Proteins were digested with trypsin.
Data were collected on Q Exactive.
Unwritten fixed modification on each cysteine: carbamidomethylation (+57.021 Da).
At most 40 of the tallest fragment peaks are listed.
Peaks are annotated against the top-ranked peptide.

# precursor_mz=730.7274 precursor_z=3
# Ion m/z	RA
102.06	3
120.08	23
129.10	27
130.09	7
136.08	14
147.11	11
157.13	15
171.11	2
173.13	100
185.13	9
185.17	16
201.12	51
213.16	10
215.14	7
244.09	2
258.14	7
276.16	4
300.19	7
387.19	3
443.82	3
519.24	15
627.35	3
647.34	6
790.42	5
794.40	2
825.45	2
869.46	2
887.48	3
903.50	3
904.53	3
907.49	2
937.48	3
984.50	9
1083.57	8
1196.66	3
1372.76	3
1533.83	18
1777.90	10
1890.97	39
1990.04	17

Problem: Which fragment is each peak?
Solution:
147.11,y1 +K
276.16,y2 +E
519.24,y4 +NE
647.34,y5 +K
794.40,y6 +F
907.49,y7 +L
1533.83,y12
1777.90,y14 +ED
1890.97,y15 +L
1990.04,y16 +V
201.12,b2 +SL
300.19,b3 +V
129.10,y1-H2O
130.09,y1-NH3
258.14,y2-H2O
387.19,y3-H2O
937.48,y15-NH3²⁺
173.13,a2
185.17,LV-CO internal
213.16,LV internal
244.09,NE internal
102.06,imm. E
120.08,imm. F

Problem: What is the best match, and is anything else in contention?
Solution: SLVLEDLRELDLFKNEEK, probability 0.99

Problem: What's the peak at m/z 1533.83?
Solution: m/z 1533.83 is identified as y12, representing the last 12 residues (LRELDLFKNEEK), charge 1+.

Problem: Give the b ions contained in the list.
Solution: b2 and b3.

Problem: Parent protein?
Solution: Valine--tRNA ligase (valS, A0A0B7H1N8, Treponema phagedenis), residues 334 to 351.